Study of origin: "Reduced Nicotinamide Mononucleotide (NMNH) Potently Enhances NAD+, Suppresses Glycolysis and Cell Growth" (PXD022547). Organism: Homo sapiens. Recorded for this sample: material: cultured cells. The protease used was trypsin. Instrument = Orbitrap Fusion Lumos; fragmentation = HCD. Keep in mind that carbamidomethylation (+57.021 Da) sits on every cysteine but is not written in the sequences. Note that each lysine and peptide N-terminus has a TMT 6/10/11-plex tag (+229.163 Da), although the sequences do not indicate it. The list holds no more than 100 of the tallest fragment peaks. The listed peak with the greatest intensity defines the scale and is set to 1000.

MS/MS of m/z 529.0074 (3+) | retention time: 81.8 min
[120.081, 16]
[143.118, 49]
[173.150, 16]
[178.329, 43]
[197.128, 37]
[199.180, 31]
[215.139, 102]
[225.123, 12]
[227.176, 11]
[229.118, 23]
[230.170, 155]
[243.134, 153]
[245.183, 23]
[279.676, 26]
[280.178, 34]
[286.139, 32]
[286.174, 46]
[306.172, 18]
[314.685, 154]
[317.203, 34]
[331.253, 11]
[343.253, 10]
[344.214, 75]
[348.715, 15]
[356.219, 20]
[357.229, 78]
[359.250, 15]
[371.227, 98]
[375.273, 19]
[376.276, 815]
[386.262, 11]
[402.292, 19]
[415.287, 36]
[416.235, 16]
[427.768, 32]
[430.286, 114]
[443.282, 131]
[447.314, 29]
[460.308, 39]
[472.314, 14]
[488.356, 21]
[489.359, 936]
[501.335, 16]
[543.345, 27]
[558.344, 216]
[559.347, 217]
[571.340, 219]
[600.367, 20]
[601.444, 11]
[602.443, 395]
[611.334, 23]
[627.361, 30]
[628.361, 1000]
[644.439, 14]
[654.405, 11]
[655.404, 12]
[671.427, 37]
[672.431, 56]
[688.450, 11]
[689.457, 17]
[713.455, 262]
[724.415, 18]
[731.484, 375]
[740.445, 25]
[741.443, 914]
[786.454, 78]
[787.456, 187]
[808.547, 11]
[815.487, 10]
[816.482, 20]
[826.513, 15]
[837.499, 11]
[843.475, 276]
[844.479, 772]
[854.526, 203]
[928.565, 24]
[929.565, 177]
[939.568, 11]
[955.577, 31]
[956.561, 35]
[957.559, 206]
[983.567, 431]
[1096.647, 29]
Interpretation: NVQGIIEILK [99%]
Monoisotopic mass: 1584.0016 Da
Error: -0.8 ppm
Matched intensity: 62%
Backbone bonds with an ion: 9 of 9
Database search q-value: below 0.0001
Protein match: Leucine-rich PPR motif-containing protein, mitochondrial (LRPPRC, P42704)
Residues: 454-463
Organism: Homo sapiens
Precursor neutral mass: 1584.000 Da
Peak labels:
ion	m/z
b4	628.361
y2	489.359
b5	741.443
y1	376.276
b7	983.567
y3	602.443
y4	731.484
b3	571.340
b6	854.526
intact tag	230.170
internal-IE	243.134
b2	443.282
internal-IE-CO	215.139
b1	344.214
a2	415.287
a7	955.577
internal-II-CO	199.180
b8	1096.647
a3	543.345
y2^2	245.183
b4-NH3	611.334
internal-IIE	356.219
a4	600.367
b5-NH3	724.415
y1-NH3	359.250
internal-IE-H2O	225.123
internal-II	227.176
b6-NH3	837.499